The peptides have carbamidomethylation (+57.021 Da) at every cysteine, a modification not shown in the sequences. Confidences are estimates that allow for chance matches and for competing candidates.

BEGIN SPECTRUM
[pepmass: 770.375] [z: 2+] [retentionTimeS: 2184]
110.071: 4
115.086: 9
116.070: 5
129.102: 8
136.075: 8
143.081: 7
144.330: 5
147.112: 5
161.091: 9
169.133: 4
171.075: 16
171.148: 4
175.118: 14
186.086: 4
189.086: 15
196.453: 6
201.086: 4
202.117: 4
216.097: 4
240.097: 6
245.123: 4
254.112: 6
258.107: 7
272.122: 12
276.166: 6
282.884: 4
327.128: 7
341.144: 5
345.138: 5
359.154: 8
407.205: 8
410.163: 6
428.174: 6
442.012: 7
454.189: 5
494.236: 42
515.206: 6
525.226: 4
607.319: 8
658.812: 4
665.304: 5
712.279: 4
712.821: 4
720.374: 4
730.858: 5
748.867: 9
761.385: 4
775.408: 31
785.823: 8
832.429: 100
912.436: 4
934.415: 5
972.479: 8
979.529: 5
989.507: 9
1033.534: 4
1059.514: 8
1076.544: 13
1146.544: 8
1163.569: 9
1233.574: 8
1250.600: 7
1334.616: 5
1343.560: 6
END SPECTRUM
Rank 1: TSTSSSR[+0.9840]GPAISMTR
Estimated confidence: probable
Close rivals: nothing close
Share of listed intensity explained: 61%; Cleavages seen: 12 of 14; Taxon: Sparus aurata; Order not shown by the fragments: T1-S2, P9-A10
Ions assigned: 161.091 a2 | 171.075 b2-H2O | 175.118 y1 | 189.086 b2 | 245.123 internal SR[+0.9840] | 272.122 b3-H2O | 276.166 y2 | 359.154 b4-H2O | 407.205 y3 | 494.236 y4 | 607.319 y5 | 775.408 y7 | 832.429 y8 | 972.479 y9-NH3 | 989.507 y9 | 1059.514 y10-NH3 | 1076.544 y10 | 1146.544 y11-NH3 | 1163.569 y11 | 1233.574 y12-NH3 | 1250.600 y12 | 1334.616 y13-NH3

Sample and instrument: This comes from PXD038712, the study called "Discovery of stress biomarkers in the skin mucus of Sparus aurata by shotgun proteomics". Biological source: Sparus aurata. Sample conditions: material: skin mucus; treatment: hypoxia. Cleaved with trypsin. Analysis was carried out on Q Exactive.